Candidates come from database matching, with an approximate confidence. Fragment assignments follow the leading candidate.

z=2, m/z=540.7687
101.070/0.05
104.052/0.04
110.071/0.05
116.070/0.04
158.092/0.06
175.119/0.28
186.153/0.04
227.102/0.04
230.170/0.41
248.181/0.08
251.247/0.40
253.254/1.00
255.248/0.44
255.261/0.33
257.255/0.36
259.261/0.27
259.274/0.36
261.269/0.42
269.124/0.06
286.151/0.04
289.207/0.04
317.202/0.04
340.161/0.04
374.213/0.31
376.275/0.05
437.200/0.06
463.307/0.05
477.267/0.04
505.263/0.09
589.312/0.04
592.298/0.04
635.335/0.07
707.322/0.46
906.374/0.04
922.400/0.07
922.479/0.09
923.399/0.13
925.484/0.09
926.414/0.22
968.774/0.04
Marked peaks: 175.119 y1 | 374.213 y3 | 317.202 b1 | 505.263 b3 | 592.298 b4 | 707.322 b5 | 158.092 y1-NH3 | 286.151 y2-NH3 | 289.207 a1 | 477.267 a3 | 101.070 Q immonium | 104.052 M immonium | 230.170 cleaved tag
Possible identities:
1. [TMT6plex]-SGMSDAQR - fairly high, 95%
PTMs: a TMT 6/10/11-plex tag on the N-terminus; Elemental formula: C39[13C]4H74N13[15N]O16S; Bond coverage: 5 of 7; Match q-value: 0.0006; Protein match: TRAF3-interacting protein 1 (MGAL_10B015302, A0A8B6DSC2); Location: 627-634; Species: Mytilus galloprovincialis; Order taken from the database: G2-M3, A6-Q7

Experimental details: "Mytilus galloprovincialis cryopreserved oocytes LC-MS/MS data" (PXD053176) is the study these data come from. The material is from Mytilus galloprovincialis. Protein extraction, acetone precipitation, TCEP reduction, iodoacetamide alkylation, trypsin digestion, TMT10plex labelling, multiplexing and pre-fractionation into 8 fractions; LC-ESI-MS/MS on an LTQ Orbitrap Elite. Experimental condition: material: oocytes; multiplexed conditions: seawater control, DMSO 1.5 M, ethylene glycol 1.5 M, each cryoprotectant with flash freezing or monitored slow freezing; fraction: 2. enzyme=trypsin. What were the spectra measured on? LTQ Orbitrap Elite.